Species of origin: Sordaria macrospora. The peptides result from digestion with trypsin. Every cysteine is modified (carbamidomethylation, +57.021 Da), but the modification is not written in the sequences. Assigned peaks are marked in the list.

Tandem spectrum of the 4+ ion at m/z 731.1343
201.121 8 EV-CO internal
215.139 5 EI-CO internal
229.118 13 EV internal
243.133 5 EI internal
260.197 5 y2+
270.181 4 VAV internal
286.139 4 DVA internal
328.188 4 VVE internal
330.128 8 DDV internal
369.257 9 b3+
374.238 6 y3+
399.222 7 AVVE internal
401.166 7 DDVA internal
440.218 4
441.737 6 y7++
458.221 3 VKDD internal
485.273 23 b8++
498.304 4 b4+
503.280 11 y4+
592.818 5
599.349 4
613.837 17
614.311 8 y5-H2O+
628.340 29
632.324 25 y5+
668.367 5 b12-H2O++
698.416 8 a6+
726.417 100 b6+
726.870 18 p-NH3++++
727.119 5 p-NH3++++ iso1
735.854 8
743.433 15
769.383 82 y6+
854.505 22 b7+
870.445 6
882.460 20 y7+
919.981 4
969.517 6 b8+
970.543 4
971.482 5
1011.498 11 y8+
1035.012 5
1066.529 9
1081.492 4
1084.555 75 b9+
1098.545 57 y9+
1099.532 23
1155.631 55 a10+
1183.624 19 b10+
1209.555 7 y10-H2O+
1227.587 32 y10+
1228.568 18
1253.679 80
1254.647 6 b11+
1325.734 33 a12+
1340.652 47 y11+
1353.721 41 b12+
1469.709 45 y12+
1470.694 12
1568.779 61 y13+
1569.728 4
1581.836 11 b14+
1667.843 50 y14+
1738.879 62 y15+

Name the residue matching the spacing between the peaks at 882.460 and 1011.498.
Subtraction gives 129.038, which matches the residue mass of glutamate (E) (129.043).

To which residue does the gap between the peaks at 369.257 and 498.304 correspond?
The observed gap, 129.047, agrees with the residue mass of glutamate (E), 129.043.

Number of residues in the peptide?
A total of 25 residues.

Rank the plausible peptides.
VIREEVKDDVAVVEIESELHEENLK
Estimated probability: 99%

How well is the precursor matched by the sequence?
Against the calculated m/z of 731.1330, the error is +1.8 ppm.

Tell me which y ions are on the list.
y2, y3, y4, y5, y6, y7, y8, y9, y10, y11, y12, y13, y14 and y15.